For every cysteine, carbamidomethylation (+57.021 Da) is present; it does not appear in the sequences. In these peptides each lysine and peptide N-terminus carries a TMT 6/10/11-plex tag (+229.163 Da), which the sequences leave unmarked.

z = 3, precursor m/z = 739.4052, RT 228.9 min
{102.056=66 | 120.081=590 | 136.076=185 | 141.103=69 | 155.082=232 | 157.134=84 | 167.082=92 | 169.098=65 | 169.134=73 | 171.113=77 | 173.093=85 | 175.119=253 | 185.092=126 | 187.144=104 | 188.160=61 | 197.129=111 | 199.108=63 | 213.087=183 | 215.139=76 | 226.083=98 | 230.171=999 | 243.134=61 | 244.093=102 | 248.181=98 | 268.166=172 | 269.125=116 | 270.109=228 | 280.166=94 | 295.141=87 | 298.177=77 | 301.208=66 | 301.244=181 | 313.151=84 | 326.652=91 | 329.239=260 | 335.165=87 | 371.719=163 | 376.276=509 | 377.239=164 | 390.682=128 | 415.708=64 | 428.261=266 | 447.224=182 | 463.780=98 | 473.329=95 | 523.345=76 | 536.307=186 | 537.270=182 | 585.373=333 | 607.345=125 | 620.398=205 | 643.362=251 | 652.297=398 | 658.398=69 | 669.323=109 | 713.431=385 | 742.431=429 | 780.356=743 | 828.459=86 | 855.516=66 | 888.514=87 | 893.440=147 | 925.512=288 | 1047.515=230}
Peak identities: {"230.171": "tag ion", "780.356": "b4", "120.081": "immonium F", "652.297": "b3", "713.431": "y7", "585.373": "y5", "925.512": "y9", "175.119": "y1", "1047.515": "b7-H2O", "270.109": "PDG internal", "537.270": "b2", "377.239": "b1", "893.440": "b5", "244.093": "DGA internal", "280.166": "PSL-H2O internal", "828.459": "y8", "313.151": "GAPS internal", "298.177": "PSL internal"}
Best hit: FCDQLATLIPDGAPSLLR
Probability correct: 99%
Mods: only the fixed ones
Chemical formula: C96[13C]4H163N24[15N]O29S
Monoisotopic mass: 2215.1874 Da
Precursor mass error: +2.9 ppm
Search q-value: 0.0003

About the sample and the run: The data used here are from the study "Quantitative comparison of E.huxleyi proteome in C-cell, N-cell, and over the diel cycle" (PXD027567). The sample analysed here came from Emiliania huxleyi. The protein sample was treated with trypsin for digestion. Precursors were fragmented using HCD; instrument: Q Exactive HF.